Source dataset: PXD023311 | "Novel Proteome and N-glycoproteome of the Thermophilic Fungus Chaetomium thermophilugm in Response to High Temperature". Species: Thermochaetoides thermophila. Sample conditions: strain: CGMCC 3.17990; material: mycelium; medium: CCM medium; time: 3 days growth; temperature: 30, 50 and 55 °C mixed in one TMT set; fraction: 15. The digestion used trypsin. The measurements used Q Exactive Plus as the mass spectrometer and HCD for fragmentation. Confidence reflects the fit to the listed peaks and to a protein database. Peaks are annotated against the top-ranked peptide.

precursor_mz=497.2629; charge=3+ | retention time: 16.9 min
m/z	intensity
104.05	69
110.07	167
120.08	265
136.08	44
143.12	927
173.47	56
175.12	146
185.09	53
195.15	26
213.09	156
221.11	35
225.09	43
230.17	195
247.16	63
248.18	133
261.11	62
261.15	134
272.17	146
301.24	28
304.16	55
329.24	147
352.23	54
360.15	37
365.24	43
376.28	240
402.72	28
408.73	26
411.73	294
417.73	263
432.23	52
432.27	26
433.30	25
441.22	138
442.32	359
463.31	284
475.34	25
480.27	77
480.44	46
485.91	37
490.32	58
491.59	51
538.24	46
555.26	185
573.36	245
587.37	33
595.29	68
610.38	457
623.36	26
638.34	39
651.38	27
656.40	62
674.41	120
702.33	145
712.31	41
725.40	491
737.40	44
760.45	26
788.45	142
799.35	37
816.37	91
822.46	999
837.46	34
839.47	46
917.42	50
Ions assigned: y1 = 175.12; y2 = 304.16; y3 = 441.22; y3^2 = 221.11; y4 = 555.26; y5 = 702.33; y6 = 816.37; y7 = 917.42; b1 = 329.24; b2 = 442.32; b3 = 573.36; b4 = 674.41; b5 = 788.45; y4-17 = 538.24; y6-17 = 799.35; b4-18 = 656.40; a1 = 301.24; precursor-17^3 = 491.59; immonium M = 104.05; immonium H = 110.07; immonium F = 120.08; cleaved tag = 230.17
ID: (+229.16)-VIMTNFNHER (confidence 0.99)
Elemental formula: C62[13C]4H105N18[15N]O18S
Theoretical neutral mass: 1488.7710 Da
Precursor error: -2.8 ppm
Cleavages seen: 9 of 9
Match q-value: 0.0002
From protein: Acyl-CoA dehydrogenase-like protein (CTHT_0016640, G0S2B4)
Taxon: Chaetomium thermophilum
Residues whose order the peaks leave open: none